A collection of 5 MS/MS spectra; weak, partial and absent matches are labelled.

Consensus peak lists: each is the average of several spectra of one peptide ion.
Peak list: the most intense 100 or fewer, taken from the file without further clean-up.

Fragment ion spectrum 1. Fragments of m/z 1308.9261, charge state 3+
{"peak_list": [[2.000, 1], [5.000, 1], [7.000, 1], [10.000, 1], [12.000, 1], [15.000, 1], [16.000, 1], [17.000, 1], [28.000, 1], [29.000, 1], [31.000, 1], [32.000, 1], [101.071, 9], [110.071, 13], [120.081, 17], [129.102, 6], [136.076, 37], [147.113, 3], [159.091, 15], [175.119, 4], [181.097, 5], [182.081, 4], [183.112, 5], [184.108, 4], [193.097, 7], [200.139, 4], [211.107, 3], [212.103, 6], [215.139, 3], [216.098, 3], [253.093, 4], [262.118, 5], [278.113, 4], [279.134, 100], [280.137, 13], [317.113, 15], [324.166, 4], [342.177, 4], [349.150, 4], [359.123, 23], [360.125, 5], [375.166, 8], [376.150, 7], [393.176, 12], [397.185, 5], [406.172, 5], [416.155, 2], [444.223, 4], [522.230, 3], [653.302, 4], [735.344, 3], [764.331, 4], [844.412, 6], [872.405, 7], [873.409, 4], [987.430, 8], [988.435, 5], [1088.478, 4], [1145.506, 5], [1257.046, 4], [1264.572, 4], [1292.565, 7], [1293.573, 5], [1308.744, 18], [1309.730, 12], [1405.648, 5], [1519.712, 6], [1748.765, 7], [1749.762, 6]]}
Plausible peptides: {"LGWSQYHDTGFINNN[Deamidated]GPTHENQLGAGAFGGYQVNPY": "75%", "LGWSQYHDTGFINN[Deamidated]NGPTHENQLGAGAFGGYQVNPY": "10%"}
Labelled peaks, taking the likeliest candidate:
| m/z | ion |
|---|---|
| 101.07 | imm(Q) |
| 110.07 | imm(H) |
| 120.08 | imm(F) |
| 136.08 | imm(Y) |
| 159.09 | imm(W) |
| 182.08 | y1 |
| 184.11 | int. NP-28 |
| 212.10 | int. NP |
| 216.10 | int. SQ |
| 253.09 | int. HD |
| 262.12 | int. FGG |
| 278.11 | int. GGY |
| 279.13 | y2 |
| 280.14 | y2 13C |
| 342.18 | int. INN |
| 349.15 | int. GYQ |
| 375.17 | y3-18 |
| 376.15 | y3-17 |
| 393.18 | y3 |
| 406.17 | int. GGYQ |
| 416.16 | int. YHD |
| 444.22 | b4 |
| 735.34 | b6 |
| 844.41 | a7 |
| 872.41 | b7 |
| 873.41 | b7 13C |
| 987.43 | b8 |
| 988.44 | b8 13C |
| 1088.48 | b9 |
| 1145.51 | b10 |
| 1264.57 | a11 |
| 1292.57 | b11 |
| 1293.57 | b11 13C |
| 1405.65 | b12 |
| 1748.77 | b15 |
| 1749.76 | b15 13C |

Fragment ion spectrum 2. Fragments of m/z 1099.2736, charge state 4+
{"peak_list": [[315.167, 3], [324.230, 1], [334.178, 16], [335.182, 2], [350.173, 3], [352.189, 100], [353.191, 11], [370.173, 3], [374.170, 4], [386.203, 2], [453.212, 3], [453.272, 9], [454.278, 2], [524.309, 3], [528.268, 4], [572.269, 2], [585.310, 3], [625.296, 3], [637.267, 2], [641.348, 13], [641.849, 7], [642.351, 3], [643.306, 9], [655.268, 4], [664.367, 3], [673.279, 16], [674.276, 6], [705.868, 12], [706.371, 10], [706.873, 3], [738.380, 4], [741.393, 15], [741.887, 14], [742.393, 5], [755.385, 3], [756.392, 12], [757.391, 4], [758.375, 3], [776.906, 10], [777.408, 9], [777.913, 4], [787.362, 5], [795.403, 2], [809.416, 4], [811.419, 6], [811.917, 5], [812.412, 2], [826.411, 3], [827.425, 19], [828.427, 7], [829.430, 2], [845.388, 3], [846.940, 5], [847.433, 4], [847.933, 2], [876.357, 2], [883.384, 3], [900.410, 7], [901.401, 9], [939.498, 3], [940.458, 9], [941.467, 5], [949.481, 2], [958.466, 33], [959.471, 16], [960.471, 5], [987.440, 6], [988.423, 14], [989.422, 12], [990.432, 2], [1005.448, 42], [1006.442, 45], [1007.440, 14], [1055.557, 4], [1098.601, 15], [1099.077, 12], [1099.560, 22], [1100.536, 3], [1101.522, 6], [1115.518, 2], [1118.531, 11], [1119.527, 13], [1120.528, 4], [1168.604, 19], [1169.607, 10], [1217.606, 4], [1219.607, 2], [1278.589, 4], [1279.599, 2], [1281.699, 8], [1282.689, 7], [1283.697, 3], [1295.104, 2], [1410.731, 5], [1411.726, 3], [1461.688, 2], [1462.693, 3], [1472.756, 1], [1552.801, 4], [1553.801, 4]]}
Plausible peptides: {"LGEGSGAALAMPIIEAAC[Carbamidomethyl]AIYN[Deamidated]N[Deamidated]MGELAASN[Deamidated]IVLPGNTTSDLNS": "40%", "LGEGSGAALAMPIIEAAC[Carbamidomethyl]AIYNN[Deamidated]MGELAASN[Deamidated]IVLPGNTTSDLN[Deamidated]S": "15%", "LGEGSGAALAMPIIEAAC[Carbamidomethyl]AIYN[Deamidated]NMGELAASN[Deamidated]IVLPGNTTSDLN[Deamidated]S": "15%", "LGEGSGAALAMPIIEAAC[Carbamidomethyl]AIYN[Deamidated]N[Deamidated]MGELAASNIVLPGNTTSDLN[Deamidated]S": "10%"}
Labelled peaks, taking the likeliest candidate:
| m/z | ion |
|---|---|
| 315.17 | y3-18 |
| 324.23 | int. PII |
| 370.17 | int. PGNT |
| 374.17 | int. GNTT |
| 453.27 | int. PIIE |
| 454.28 | int. PIIE 13C |
| 524.31 | int. PIIEA |
| 572.27 | b7 |
| 625.30 | b8-18 |
| 643.31 | b8 |
| 738.38 | b9-18 |
| 756.39 | b9 |
| 757.39 | b9 13C |
| 809.42 | b10-18 |
| 827.43 | b10 |
| 828.43 | b10 13C |
| 829.43 | b10 13C2 |
| 940.46 | b11-18 |
| 941.47 | b11-18 13C |
| 958.47 | b11 |
| 959.47 | b11 13C |
| 960.47 | b11 13C2 |
| 987.44 | y10-18 |
| 988.42 | y10-17 |
| 989.42 | y10-17 13C |
| 990.43 | y10-17 13C2 |
| 1005.45 | y10 |
| 1006.44 | y10 13C |
| 1007.44 | y10 13C2 |
| 1118.53 | y11 |
| 1119.53 | y11 13C |
| 1120.53 | y11 13C2 |
| 1168.60 | b13 |
| 1169.61 | b13 13C |
| 1217.61 | y12 |
| 1281.70 | b14 |
| 1282.69 | b14 13C |
| 1283.70 | b14 13C2 |
| 1410.73 | b15 |
| 1411.73 | b15 13C |
| 1552.80 | b17 |
| 1553.80 | b17 13C |

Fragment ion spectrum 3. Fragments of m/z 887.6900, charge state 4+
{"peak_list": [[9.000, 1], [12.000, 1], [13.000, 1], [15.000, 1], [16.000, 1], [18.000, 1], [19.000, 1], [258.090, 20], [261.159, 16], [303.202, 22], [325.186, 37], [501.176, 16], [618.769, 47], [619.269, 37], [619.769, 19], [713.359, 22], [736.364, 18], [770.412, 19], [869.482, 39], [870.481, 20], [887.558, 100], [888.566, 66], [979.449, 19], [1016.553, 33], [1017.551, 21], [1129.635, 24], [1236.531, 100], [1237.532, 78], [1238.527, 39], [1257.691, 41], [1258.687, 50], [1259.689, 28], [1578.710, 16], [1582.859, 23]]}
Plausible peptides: {"LIRDSGQVFLQPLN[Deamidated]PQYPMIPC[Carbamidomethyl]NESC[Carbamidomethyl]SVVGK": "90%"}
Calculated mass: 3546.7309 Da
Labelled peaks:
| m/z | ion |
|---|---|
| 258.09 | int. PC[Carbamidomethyl] |
| 261.16 | int. FL |
| 303.20 | y3 |
| 501.18 | int. PC[Carbamidomethyl]NE |
| 618.77 | y11^2 |
| 619.27 | y11^2 13C |
| 619.77 | y11^2 13C2 |
| 736.36 | y7 |
| 770.41 | b7 |
| 869.48 | b8 |
| 870.48 | b8 13C |
| 979.45 | y9 |
| 1016.55 | b9 |
| 1017.55 | b9 13C |
| 1129.64 | b10 |
| 1236.53 | y11 |
| 1237.53 | y11 13C |
| 1238.53 | y11 13C2 |
| 1257.69 | b11 |
| 1258.69 | b11 13C |
| 1259.69 | b11 13C2 |
| 1582.86 | b14 |

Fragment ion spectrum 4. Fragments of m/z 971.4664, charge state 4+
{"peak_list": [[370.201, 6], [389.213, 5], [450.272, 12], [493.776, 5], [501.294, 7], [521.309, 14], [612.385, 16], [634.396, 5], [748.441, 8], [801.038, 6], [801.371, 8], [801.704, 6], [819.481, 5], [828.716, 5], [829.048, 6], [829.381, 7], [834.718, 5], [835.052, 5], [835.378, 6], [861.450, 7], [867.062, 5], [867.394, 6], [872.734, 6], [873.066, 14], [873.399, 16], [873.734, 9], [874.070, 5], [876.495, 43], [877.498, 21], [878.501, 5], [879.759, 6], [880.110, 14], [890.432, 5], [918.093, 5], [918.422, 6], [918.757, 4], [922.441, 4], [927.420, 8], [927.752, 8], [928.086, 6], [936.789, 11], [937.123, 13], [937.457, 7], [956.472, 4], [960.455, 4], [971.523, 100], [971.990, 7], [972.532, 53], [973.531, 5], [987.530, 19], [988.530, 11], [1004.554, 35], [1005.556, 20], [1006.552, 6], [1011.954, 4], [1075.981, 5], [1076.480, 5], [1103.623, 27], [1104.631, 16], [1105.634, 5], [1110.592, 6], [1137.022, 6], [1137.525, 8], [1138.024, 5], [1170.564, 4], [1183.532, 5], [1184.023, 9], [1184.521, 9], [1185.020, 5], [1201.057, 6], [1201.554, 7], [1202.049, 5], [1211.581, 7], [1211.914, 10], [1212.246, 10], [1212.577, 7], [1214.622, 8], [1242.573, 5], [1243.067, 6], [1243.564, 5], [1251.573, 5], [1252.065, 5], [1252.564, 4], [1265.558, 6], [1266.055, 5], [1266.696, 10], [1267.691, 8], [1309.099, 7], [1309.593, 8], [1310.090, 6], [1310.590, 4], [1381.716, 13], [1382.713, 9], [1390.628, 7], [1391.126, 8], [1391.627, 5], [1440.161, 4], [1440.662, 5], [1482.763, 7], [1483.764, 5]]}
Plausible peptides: {"LHHIMLDIHHAC[Carbamidomethyl]VEHGGEGEQTN[Deamidated]YVQGANIAGFVK": "99%"}
Calculated mass: 3881.8366 Da
Labelled peaks:
| m/z | ion |
|---|---|
| 370.20 | b3-18 |
| 389.21 | int. IAGF |
| 450.27 | y4 |
| 501.29 | b4 |
| 521.31 | y5 |
| 634.40 | y6 |
| 748.44 | y7 |
| 801.04 | b21^3 |
| 801.37 | b21^3 13C |
| 801.70 | b21^3 13C2 |
| 819.48 | y8 |
| 834.72 | b22^3 |
| 835.05 | b22^3 13C |
| 835.38 | b22^3 13C2 |
| 873.07 | b23^3 |
| 873.40 | b23^3 13C |
| 873.73 | b23^3 13C2 |
| 874.07 | b23^3 13C3 |
| 876.50 | y9 |
| 877.50 | y9 13C |
| 878.50 | y9 13C2 |
| 890.43 | y17-17^2 |
| 922.44 | b15^2 |
| 927.42 | b24^3 |
| 927.75 | b24^3 13C |
| 928.09 | b24^3 13C2 |
| 987.53 | y10-17 |
| 988.53 | y10-17 13C |
| 1004.55 | y10 |
| 1005.56 | y10 13C |
| 1006.55 | y10 13C2 |
| 1103.62 | y11 |
| 1104.63 | y11 13C |
| 1105.63 | y11 13C2 |
| 1110.59 | b9 |
| 1137.02 | b20^2 |
| 1137.53 | b20^2 13C |
| 1138.02 | b20^2 13C2 |
| 1201.06 | b21^2 |
| 1201.55 | b21^2 13C |
| 1202.05 | b21^2 13C2 |
| 1211.58 | y33^3 |
| 1211.91 | y33^3 13C |
| 1212.25 | y33^3 13C2 |
| 1212.58 | y33^3 13C3 |
| 1242.57 | b22-18^2 |
| 1243.07 | b22-18^2 13C |
| 1243.56 | b22-18^2 13C2 |
| 1251.57 | b22^2 |
| 1252.07 | b22^2 13C |
| 1252.56 | b22^2 13C2 |
| 1266.70 | y12 |
| 1267.69 | y12 13C |
| 1309.10 | b23^2 |
| 1309.59 | b23^2 13C |
| 1310.09 | b23^2 13C2 |
| 1310.59 | b23^2 13C3 |
| 1381.72 | y13 |
| 1382.71 | y13 13C |
| 1390.63 | b24^2 |
| 1391.13 | b24^2 13C |
| 1391.63 | b24^2 13C2 |
| 1440.16 | b25^2 |
| 1440.66 | b25^2 13C |
| 1482.76 | y14 |
| 1483.76 | y14 13C |

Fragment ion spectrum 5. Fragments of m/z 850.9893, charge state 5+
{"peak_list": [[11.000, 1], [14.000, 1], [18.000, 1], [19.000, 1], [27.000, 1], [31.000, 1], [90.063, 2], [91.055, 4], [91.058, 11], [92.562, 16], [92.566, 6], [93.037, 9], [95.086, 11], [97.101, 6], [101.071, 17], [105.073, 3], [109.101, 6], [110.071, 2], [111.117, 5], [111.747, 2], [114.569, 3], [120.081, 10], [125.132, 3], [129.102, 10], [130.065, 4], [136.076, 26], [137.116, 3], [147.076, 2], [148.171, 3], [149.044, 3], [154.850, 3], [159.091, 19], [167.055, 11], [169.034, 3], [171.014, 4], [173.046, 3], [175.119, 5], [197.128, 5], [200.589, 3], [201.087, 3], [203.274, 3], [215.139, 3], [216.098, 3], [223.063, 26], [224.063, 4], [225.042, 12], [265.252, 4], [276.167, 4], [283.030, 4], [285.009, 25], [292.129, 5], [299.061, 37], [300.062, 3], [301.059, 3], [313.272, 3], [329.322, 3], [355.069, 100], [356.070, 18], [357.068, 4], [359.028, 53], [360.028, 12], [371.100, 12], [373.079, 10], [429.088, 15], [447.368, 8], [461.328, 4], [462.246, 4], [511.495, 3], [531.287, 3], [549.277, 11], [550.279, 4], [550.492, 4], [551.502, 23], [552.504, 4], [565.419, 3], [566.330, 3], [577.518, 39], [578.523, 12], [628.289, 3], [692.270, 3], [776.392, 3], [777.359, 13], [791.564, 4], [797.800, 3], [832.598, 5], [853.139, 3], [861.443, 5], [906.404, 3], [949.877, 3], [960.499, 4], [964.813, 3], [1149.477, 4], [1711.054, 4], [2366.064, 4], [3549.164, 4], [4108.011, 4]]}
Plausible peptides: {"LGFKGETQVTDQLTGYGQWEYQIQGN[Deamidated]SAEN[Deamidated]ENNSWTR": "80%"}
Labelled peaks:
| m/z | ion |
|---|---|
| 101.07 | imm(Q) |
| 120.08 | imm(F) |
| 136.08 | imm(Y) |
| 159.09 | imm(W) |
| 175.12 | y1 |
| 276.17 | y2 |
| 462.25 | y3 |
| 531.29 | b10^2 |
| 549.28 | y4 |
| 550.28 | y4 13C |
| 777.36 | y6 |
| 861.44 | b8 |
| 906.40 | y7 |

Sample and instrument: The sample originates from Escherichia coli. How were the ions fragmented? By HCD.